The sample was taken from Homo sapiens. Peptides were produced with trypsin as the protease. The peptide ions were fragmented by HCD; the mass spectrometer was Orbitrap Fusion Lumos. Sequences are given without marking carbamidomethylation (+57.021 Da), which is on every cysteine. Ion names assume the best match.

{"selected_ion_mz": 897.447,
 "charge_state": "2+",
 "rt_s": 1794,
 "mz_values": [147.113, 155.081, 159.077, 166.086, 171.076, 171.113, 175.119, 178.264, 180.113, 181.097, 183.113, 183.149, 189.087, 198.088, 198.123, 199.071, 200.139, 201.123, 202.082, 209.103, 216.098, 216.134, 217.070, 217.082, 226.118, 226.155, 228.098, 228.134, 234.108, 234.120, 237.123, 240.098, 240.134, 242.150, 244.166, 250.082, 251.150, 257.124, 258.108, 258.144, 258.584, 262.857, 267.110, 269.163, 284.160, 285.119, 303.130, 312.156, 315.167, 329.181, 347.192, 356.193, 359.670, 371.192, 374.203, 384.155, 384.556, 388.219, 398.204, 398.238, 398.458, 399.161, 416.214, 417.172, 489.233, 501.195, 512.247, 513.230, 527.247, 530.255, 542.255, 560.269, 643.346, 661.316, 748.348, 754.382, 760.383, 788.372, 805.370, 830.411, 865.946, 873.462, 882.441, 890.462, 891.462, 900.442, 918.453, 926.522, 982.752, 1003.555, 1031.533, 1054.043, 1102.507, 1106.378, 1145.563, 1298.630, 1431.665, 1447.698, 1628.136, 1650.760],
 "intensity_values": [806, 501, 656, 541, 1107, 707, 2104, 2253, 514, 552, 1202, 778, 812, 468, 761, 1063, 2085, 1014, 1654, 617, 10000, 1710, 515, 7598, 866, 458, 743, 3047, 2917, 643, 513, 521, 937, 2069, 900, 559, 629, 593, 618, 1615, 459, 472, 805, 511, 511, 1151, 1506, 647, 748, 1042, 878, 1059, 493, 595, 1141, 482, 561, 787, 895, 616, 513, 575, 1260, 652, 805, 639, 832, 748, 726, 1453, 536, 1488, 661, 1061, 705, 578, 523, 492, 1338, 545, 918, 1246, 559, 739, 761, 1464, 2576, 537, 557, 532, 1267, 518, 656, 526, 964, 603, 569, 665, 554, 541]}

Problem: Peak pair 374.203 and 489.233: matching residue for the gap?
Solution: The separation is 115.030, consistent with aspartate (D) at residue mass 115.027.

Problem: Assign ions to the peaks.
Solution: y2+ +QS 234.11, y3+ +I 347.19, b2+ +AS 159.08, b4+ +KS 374.20, b5+ +D 489.23, b6+ +A 560.27, b7+ +T 661.32, b8+ +S 748.35, b9+ +G 805.37, b10+ +I 918.45, b11+ +L 1031.53, b15+ 1447.70, y2-H2O+ 216.10, y2-NH3+ 217.08, y3-H2O+ 329.18, b3-H2O+ 269.16, b4-H2O+ 356.19, b6-H2O+ 542.26, b10-H2O+ 900.44, a10+ 890.46, internal SGI-H2O 240.13, internal SGI 258.14, internal NST-H2O 285.12, internal NST 303.13, internal LNS 315.17, internal GILN 398.24, internal LNST 416.21, internal NSTN 417.17, a10+ M+1 891.46

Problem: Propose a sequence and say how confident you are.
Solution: ASKSDATSGILNSTNIQS [99%]

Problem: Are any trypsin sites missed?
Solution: 1 skipped, after K3.